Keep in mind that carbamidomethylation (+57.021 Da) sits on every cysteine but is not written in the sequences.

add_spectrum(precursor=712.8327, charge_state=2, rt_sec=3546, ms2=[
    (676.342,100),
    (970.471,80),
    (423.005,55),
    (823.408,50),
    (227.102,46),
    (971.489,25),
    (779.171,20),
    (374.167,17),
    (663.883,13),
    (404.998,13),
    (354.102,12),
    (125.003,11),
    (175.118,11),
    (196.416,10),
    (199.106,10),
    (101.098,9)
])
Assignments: 175.118 y1; 676.342 y5; 823.408 y6; 970.471 y7; 199.106 int(PE-28); 227.102 int(PE)
Putative peptide: GGNPEFFPQEFR (probable, 90%)
Chemical formula: C66H89N17O19 | Calculated mass: 1423.6521 Da | Share of listed intensity explained: 61% | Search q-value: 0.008 | Protein match: non-specific serine/threonine protein kinase (GSPATT00037143001, A0CC42) | Residues: 250-261 | Protein's organism: Paramecium tetraurelia | Residues the ladder does not order: G1-E5, P8-F11

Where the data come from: The sample originates from Paramecium tetraurelia. The protease here was trypsin. The instrument was timsTOF Pro 2.